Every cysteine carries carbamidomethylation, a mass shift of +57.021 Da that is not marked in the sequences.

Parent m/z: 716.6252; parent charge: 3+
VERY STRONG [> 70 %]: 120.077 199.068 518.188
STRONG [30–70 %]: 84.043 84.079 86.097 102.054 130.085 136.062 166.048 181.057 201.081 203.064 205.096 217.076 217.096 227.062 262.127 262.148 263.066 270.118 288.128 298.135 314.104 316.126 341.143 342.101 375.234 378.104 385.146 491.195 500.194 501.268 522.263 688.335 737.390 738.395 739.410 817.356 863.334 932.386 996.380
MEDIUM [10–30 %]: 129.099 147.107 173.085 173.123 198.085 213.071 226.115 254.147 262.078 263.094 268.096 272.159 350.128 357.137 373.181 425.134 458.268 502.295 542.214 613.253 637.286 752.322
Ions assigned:
  522.263 y4+
  637.286 y5+ +D
  752.322 y6+ +D
  996.380 y8+ +DE
  130.085 y1-NH3+
  817.356 y7-CH4SO+
  863.334 y7-H2O+
  932.386 y8-CH4SO+
  316.126 b3-H2O+
  518.188 b5-H2O+
  102.054 a1+
  84.043 immonium E-H2O
  86.097 immonium L/I
Suggested sequence: EGFDSLAESSEDEDDM[Oxidation]LDK [toss-up, 60%]
Neutral mass: 2146.854 Da

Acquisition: Origin (species): Klebsiella pneumoniae. Recorded for this sample: extract: phosphopeptide enrichment. The sample was digested using trypsin. Instrument = TripleTOF 5600.